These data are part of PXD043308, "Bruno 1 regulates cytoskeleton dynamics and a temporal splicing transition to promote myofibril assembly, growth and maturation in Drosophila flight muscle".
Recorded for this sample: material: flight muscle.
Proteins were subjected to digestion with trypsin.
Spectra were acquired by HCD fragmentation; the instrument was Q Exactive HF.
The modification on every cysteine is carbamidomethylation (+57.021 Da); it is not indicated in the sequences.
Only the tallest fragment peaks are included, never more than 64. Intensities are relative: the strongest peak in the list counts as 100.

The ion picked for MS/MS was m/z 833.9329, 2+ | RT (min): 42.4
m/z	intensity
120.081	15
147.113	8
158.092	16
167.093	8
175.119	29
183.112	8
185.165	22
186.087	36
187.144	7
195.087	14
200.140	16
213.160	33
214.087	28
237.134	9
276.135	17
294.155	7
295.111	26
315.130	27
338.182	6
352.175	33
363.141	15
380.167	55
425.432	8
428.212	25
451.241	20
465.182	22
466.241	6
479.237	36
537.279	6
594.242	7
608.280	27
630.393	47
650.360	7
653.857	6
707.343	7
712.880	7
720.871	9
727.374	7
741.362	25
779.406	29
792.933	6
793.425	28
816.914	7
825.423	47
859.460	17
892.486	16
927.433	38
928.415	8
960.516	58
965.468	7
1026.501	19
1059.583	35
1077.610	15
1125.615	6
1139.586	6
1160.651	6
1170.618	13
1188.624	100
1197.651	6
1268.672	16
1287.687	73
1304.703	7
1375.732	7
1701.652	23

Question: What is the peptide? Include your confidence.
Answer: {"NAGHVEVTNDGATILR": "almost certain, 99%"}

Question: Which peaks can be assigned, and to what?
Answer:
| m/z | ion |
|---|---|
| 175.119 | y1 |
| 630.393 | y6 |
| 859.460 | y8 |
| 960.516 | y9 |
| 1059.583 | y10 |
| 1188.624 | y11 |
| 1287.687 | y12 |
| 712.880 | y13 2+ |
| 186.087 | b2 |
| 380.167 | b4 |
| 479.237 | b5 |
| 608.280 | b6 |
| 707.343 | b7 |
| 1170.618 | y11-H2O |
| 363.141 | b4-NH3 |
| 158.092 | a2 |
| 352.175 | a4 |
| 451.241 | a5 |
| 825.423 | parent-NH3 2+ |
| 167.093 | internal GH-CO |
| 195.087 | internal GH |
| 237.134 | internal HV |
| 294.155 | internal GHV |

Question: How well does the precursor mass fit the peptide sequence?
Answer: Compared with the calculated m/z (833.9290), the error amounts to +4.7 ppm.

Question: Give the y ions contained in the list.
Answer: y1, y6, y8, y9, y10, y11, y12 and y13.

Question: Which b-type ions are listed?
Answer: b2, b4, b5, b6 and b7.